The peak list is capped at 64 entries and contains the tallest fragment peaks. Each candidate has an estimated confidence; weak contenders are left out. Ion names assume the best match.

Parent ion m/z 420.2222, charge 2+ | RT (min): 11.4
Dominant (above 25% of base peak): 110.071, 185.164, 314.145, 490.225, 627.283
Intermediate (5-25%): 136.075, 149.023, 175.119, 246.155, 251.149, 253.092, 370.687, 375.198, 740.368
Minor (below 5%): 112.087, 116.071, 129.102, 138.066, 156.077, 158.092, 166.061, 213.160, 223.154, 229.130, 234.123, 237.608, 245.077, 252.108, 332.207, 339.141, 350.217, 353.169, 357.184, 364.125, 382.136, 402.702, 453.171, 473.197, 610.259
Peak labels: 110.071 imm. H, 112.087 imm. R-NH3, 158.092 y1-NH3, 175.119 y1, 185.164 a2, 213.160 b2, 223.154 int(LH-CO), 229.130 y2-NH3, 245.077 int(DE), 246.155 y2, 251.149 int(LH), 253.092 int(HD), 314.145 y5^2, 332.207 b3-H2O, 350.217 b3, 357.184 y3-H2O, 364.125 int(HDE-H2O), 370.687 y6^2, 375.198 y3, 382.136 int(HDE), 453.171 int(HDEA), 473.197 y4-NH3, 490.225 y4, 610.259 y5-NH3, 627.283 y5, 740.368 y6
Candidate: VLHDEAR, near certain, 99%
Modifications: none
Formula: C35H58N12O12
Precursor error: +0.2 ppm
Explained intensity: 91%
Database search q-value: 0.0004

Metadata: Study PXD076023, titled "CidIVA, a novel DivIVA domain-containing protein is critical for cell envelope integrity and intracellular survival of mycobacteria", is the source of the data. Conditions of this sample: organism: Mycobacterium smegmatis; material: cell lysate immunoprecipitate; treatment: anti-FLAG pull-down; time: 12 h growth. For digestion, trypsin was used. Measured on orbitrap (HCD).